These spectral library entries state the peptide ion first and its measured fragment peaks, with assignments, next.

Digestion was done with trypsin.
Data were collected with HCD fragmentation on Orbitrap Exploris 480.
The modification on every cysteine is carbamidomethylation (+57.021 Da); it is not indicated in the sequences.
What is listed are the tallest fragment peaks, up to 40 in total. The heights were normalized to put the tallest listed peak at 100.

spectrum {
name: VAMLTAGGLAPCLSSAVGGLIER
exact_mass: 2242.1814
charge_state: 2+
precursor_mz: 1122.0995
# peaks
picco 104.053: 4 = immonium M
picco 171.112: 4 = b2
picco 175.119: 5 = y1
picco 257.131: 4
picco 302.153: 12 = b3
picco 304.161: 4 = y2
picco 329.145: 4
picco 399.205: 4
picco 417.237: 4
picco 453.245: 4
picco 456.219: 4
picco 471.258: 4
picco 498.273: 5 = b5-H2O
picco 516.285: 4 = b5
picco 569.310: 5 = b6-H2O
picco 587.333: 5
picco 644.370: 16 = y6
picco 683.350: 7 = b8-H2O
picco 701.367: 10 = b8
picco 715.378: 5 = y14++
picco 743.443: 5 = y7
picco 772.399: 5
picco 786.429: 6
picco 796.439: 6 = b9-H2O
picco 814.456: 12 = b9
picco 867.477: 7 = b10-H2O
picco 885.488: 9 = b10
picco 901.509: 5 = y9
picco 988.541: 8 = y10
picco 1358.710: 100 = y13
picco 1429.748: 41 = y14
picco 1542.833: 7 = y15
picco 1599.851: 11
picco 1601.879: 4
picco 1656.879: 22 = y17
picco 1727.923: 11 = y18
picco 1728.905: 12
picco 1729.878: 4
picco 1815.916: 4
picco 1828.961: 10 = y19
}
Assignment confidence: 99%

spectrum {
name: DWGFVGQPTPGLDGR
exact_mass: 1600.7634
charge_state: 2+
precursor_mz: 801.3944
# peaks
picco 120.081: 17 = immonium F
picco 129.102: 12
picco 143.118: 9 = internal GL-CO
picco 147.113: 8
picco 171.113: 8 = internal GL
picco 175.119: 7 = y1
picco 204.134: 8
picco 214.154: 13
picco 228.134: 41
picco 232.140: 13 = y2
picco 242.076: 10
picco 243.134: 9
picco 244.165: 13
picco 274.119: 13 = a2
picco 302.113: 19 = b2
picco 341.220: 13
picco 359.135: 43 = b3
picco 470.262: 7
picco 472.226: 8
picco 478.208: 16 = a4
picco 506.204: 24 = b4
picco 570.324: 14
picco 605.271: 10 = b5
picco 614.326: 26 = y6
picco 792.399: 7
picco 812.425: 100 = y8
picco 884.481: 12
picco 885.491: 14
picco 940.478: 9 = y9
picco 974.513: 15
picco 997.505: 73 = y10
picco 1015.517: 10
picco 1016.526: 13
picco 1031.552: 19
picco 1032.553: 37
picco 1096.574: 32 = y11
picco 1131.620: 21
picco 1260.663: 12
picco 1300.661: 9 = y13
picco 1373.745: 7
}
Assignment confidence: 90%

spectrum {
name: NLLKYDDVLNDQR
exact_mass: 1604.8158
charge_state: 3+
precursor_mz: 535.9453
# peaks
picco 101.071: 35 = immonium Q
picco 110.071: 44
picco 120.081: 54
picco 129.102: 79
picco 130.087: 16
picco 131.081: 22
picco 136.075: 21 = immonium Y
picco 143.118: 73
picco 147.113: 28
picco 157.096: 20
picco 159.077: 22
picco 171.113: 48
picco 175.119: 35 = y1
picco 185.165: 17
picco 200.139: 60 = a2
picco 223.107: 15
picco 228.134: 24 = b2
picco 256.165: 44
picco 294.181: 56
picco 300.137: 28
picco 303.177: 80 = y2
picco 371.175: 28
picco 405.213: 21
picco 522.304: 26
picco 532.247: 100 = y4
picco 635.403: 23
picco 645.329: 80 = y5
picco 646.341: 17
picco 653.830: 36
picco 678.369: 18
picco 702.366: 79
picco 708.854: 18
picco 709.350: 39
picco 753.375: 26
picco 753.880: 29
picco 782.462: 34
picco 815.453: 16
picco 862.430: 45 = b7
picco 961.497: 23 = b8
picco 1137.519: 18 = y9
}
Assignment confidence: 99%